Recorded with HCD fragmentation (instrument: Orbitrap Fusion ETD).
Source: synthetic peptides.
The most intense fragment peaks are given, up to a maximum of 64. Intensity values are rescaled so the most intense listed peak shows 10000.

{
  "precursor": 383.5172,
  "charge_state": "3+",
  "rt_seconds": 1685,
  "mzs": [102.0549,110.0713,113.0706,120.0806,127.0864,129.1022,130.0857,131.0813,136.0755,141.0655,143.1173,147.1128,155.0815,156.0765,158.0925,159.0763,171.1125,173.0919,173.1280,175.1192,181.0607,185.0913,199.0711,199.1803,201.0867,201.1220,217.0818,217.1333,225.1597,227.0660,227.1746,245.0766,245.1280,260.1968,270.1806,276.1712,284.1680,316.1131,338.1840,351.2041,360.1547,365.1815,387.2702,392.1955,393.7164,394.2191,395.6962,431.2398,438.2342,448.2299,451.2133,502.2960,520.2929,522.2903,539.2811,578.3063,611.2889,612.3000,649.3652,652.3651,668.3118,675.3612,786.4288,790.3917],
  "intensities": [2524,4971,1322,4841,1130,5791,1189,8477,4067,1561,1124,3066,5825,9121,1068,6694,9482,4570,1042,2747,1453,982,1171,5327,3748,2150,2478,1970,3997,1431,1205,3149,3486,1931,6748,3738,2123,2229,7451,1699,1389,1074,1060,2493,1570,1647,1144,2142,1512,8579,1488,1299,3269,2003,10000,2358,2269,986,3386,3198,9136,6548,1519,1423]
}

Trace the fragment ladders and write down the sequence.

The precursor, m/z 383.5172 with charge state 3+, has neutral mass 1147.530 Da.

y-ion series, C-terminus onward, starting at 19.018 (water plus a proton):
y1 156.0765: +137.0587 = H
y2 284.1680: +128.0915 = K
y3 431.2398: +147.0718 = F
y4 578.3063: +147.0665 = F
y5 675.3612: +97.0549 = P
y6 790.3917: +115.0305 = D
Gap between the last y ion and the whole peptide (MH+): 358.15 = an open gap

So far the sequence reads <gap 358.15>DPFFKH, with masses in place of the unread parts.

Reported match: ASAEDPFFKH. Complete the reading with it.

358.15: ASAE, 358.149 by calculation
Calculated mass 1147.530 Da; observed 1147.530 Da.

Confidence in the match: confident, 99%
Fragment assignments: 156.0765: y1, 284.1680: y2, 431.2398: y3, 578.3063: y4, 675.3612: y5, 338.1840: y5^2, 790.3917: y6, 395.6962: y6^2, 159.0763: b2, 451.2133: y7-H2O^2, 141.0655: b2-H2O, 131.0813: a2, 316.1131: AED internal, 360.1547: DPF internal, 392.1955: PFF internal, 520.2929: PFFK internal, 102.0549: imm(E), 110.0713: imm(H), 120.0806: imm(F)